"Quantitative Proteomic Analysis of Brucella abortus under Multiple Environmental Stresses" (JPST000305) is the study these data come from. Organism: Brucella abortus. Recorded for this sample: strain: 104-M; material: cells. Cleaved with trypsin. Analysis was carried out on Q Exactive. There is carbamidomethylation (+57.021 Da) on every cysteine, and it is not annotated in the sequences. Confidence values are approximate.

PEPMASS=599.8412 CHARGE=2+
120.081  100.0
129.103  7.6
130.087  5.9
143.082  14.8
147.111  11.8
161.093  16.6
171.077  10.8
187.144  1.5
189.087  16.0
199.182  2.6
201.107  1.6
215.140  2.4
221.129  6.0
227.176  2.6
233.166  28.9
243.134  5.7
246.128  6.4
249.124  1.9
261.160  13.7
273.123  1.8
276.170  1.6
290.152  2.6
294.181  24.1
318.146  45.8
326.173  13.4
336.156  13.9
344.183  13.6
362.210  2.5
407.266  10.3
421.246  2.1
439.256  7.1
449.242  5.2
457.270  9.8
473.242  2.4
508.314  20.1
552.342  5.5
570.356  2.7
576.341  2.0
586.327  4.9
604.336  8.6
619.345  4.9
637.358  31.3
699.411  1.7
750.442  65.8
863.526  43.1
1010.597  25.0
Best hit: STFLIETLFK
Assignment confidence: 0.99
Could also be: none close
Mods: none; Molecular formula: C58H91N11O16; Monoisotopic mass: 1197.6645 Da; Error: +2.8 ppm; Matched intensity: 90%; Bonds covered: 8 of 9; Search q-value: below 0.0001; Source protein: UvrABC system protein A (uvrA, P0C0Z2); Position in protein: 670-679
Peak identities:
120.081  100.0 [immonium F]
129.103  7.6 [y1-18]
130.087  5.9 [y1-17]
143.082  14.8 [n/a]
147.111  11.8 [y1]
161.093  16.6 [a2]
171.077  10.8 [b2-18]
187.144  1.5 [TL-28 internal]
189.087  16.0 [b2]
199.182  2.6 [LI-28 internal]
201.107  1.6 [n/a]
215.140  2.4 [TL internal]
221.129  6.0 [TF-28 internal]
227.176  2.6 [LI internal]
233.166  28.9 [FL-28 internal]
243.134  5.7 [IE internal]
246.128  6.4 [n/a]
249.124  1.9 [TF internal]
261.160  13.7 [FL internal]
273.123  1.8 [n/a]
276.170  1.6 [y2-18]
290.152  2.6 [n/a]
294.181  24.1 [y2]
318.146  45.8 [b3-18]
326.173  13.4 [IET-18 internal]
336.156  13.9 [b3]
344.183  13.6 [IET internal]
362.210  2.5 [TFL internal]
407.266  10.3 [y3]
421.246  2.1 [a4]
439.256  7.1 [n/a]
449.242  5.2 [b4]
457.270  9.8 [LIET internal]
473.242  2.4 [n/a]
508.314  20.1 [y4]
552.342  5.5 [n/a]
570.356  2.7 [n/a]
576.341  2.0 [n/a]
586.327  4.9 [n/a]
604.336  8.6 [n/a]
619.345  4.9 [y5-18]
637.358  31.3 [y5]
699.411  1.7 [n/a]
750.442  65.8 [y6]
863.526  43.1 [y7]
1010.597  25.0 [y8]